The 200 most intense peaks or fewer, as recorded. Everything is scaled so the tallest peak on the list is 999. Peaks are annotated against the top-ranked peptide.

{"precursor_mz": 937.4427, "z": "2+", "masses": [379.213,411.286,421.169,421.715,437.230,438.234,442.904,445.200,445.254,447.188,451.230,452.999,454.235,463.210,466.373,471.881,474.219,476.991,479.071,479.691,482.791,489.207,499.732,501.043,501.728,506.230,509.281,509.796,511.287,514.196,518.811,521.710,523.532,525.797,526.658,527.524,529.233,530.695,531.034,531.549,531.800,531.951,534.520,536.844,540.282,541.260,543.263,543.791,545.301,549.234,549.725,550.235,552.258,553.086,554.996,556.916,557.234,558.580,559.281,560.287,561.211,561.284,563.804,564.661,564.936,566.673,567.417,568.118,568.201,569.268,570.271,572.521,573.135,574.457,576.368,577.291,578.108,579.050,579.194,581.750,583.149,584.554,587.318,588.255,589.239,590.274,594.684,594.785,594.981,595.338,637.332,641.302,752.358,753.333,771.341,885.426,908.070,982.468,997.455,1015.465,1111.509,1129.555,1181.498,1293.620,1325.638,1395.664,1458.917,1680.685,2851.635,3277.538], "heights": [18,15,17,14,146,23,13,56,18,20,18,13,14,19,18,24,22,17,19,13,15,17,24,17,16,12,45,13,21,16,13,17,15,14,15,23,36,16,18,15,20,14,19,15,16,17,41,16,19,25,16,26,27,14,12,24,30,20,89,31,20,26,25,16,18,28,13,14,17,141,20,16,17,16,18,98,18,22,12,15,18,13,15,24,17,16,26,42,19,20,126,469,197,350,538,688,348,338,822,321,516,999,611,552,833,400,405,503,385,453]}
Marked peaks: y3+ +FER at 451.23 | y5+ +SV at 637.33 | y6+ +D at 752.36 | y8+ +MV at 982.47 | y9+ +E at 1111.51 | y11+ +TI at 1325.64 | b5+ at 549.23
Possible identities:
- M[Oxidation]SSNITIEMVDSVFER (0.90)
Mods: oxidation on M1 | Share of listed intensity explained: 17% | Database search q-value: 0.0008 | Protein match: DUF4342 domain-containing protein (CD630_24340, Q182C1) | Precursor neutral mass: 1872.871 Da

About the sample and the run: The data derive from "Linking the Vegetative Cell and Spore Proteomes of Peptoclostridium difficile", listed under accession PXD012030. The sample analysed here came from Clostridioides difficile 630. Conditions of this sample: strain: 630; method: 15N metabolic labelling; ZIC-HILIC fractionation; nanoLC FT-ICR MS/MS. The sample was digested using trypsin.